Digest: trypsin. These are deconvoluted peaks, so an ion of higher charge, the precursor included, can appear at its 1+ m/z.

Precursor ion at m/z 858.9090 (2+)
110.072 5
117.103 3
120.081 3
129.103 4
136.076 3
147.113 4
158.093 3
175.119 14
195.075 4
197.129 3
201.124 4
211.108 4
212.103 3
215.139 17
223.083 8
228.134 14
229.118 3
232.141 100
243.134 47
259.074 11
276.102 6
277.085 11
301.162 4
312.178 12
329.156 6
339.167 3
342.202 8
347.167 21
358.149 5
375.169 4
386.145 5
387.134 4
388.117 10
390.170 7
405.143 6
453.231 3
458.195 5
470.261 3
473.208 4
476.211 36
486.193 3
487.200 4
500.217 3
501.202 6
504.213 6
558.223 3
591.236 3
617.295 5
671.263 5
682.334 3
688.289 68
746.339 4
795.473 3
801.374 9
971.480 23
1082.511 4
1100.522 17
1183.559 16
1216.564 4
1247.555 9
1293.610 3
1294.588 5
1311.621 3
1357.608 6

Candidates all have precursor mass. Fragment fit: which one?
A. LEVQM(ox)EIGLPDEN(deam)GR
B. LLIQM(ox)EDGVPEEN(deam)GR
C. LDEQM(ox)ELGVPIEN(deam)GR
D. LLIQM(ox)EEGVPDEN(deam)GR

The answer is A. b and y ions matched to peaks: 15 for A, 5 for B, 5 for C and 6 for D.

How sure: 99%
Peak annotations: 158.093 [y1-NH3]; 175.119 [y1]; 201.124 [internal EV-CO]; 211.108 [internal EV-H2O]; 215.139 [a2]; 228.134 [internal VQ]; 229.118 [internal EV]; 232.141 [y2]; 243.134 [b2]; 259.074 [internal M(ox)E-H2O]; 276.102 [internal QM(ox)]; 277.085 [internal M(ox)E]; 329.156 [y3-H2O]; 342.202 [b3]; 347.167 [y3]; 375.169 [internal VQM(ox)]; 387.134 [internal QM(ox)E-H2O]; 390.170 [internal M(ox)EI]; 405.143 [internal QM(ox)E]; 453.231 [b4-NH3]; 458.195 [y4-H2O]; 470.261 [b4]; 476.211 [y4]; 504.213 [internal EVQM(ox)]; 591.236 [y5]; 617.295 [b5]; 671.263 [y6-NH3]; 688.289 [y6]; 746.339 [b6]; 801.374 [y7]; 971.480 [y9]; 1082.511 [y10-H2O]; 1100.522 [y10]; 1183.559 [y11-CH4SO]; 1247.555 [y11]; 1311.621 [y12-CH4SO]; 1357.608 [y12-H2O]